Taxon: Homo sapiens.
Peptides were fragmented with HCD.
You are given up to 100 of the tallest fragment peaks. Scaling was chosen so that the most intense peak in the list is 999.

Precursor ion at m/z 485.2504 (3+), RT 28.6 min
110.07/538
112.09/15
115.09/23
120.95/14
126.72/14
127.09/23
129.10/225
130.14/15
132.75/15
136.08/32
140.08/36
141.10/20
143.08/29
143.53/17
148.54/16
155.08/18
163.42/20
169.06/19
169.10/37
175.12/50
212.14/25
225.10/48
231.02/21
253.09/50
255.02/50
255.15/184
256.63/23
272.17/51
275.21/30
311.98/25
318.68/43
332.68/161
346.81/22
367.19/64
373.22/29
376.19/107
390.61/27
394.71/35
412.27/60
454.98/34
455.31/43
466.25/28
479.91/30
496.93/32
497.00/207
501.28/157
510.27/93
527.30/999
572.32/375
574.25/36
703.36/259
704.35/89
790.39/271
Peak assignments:
175.12  y1+
272.17  y2+
373.22  y3+
501.28  y4+
572.32  y5+
703.36  y6+
790.39  y7+
412.27  b4+
527.30  b5+
332.68  b6++
376.19  b7++
255.15  y2-NH3+
510.27  b5-NH3+
367.19  b7-H2O++
225.10  internal HS
253.09  internal DH
110.07  immonium H
112.09  immonium R-NH3
Peptide: RALADHSMAQTPR
Confidence: 99%
Mods: none | Chemical formula: C59H100N22O19S | Theoretical neutral mass: 1452.7256 Da | Error: +2.6 ppm | Protein: Signal recognition particle receptor subunit alpha (SRPRA, P08240) | Protein positions: 568-580 | Observed mass: 1452.729 Da | Order not shown by the fragments: R1-A4